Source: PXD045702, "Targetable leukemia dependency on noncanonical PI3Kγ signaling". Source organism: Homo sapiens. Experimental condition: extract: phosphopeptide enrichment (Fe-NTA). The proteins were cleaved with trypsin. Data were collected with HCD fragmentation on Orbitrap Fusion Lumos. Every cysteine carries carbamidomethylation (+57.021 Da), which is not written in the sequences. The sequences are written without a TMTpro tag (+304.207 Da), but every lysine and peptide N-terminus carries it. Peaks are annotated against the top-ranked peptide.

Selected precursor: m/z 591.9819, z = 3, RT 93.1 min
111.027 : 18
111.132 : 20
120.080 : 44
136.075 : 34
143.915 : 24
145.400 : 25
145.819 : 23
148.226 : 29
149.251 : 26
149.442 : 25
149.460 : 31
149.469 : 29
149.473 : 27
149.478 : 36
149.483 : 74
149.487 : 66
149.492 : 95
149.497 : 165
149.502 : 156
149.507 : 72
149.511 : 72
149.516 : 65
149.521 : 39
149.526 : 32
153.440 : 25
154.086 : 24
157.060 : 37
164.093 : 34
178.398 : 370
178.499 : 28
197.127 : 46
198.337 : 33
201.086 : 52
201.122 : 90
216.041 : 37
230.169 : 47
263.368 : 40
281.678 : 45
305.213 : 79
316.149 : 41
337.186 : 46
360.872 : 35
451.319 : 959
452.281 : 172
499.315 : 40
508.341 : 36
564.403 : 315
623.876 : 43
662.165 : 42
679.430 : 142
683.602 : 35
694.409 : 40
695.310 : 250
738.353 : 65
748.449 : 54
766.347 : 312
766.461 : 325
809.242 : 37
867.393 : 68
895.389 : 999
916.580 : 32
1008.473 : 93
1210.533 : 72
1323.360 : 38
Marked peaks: b4 = 895.389, y1 = 451.319, y4 = 766.461, y2 = 564.403, b3 = 766.347, b2 = 695.310, b1 = 452.281, y3 = 679.430, b5 = 1008.473, int(LS) = 201.122, intact tag = 305.213, b7 = 1210.533, a4 = 867.393, a3 = 738.353, y4-H2O = 748.449, int(AE) = 201.086, imm. F = 120.080, int(LSD) = 316.149, imm. Y(ph) = 216.041, imm. Y = 136.075
Leading candidate: FY[Phospho]AELSDLK, 0.99
Chemical formula: C67[13C]14H127N12[15N]4O25P; Error: -0.5 ppm; Bond coverage: 8 of 8; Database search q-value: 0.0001; Source protein: EH domain-binding protein 1 (EHBP1, Q8NDI1); Protein positions: 584-592; Species: Homo sapiens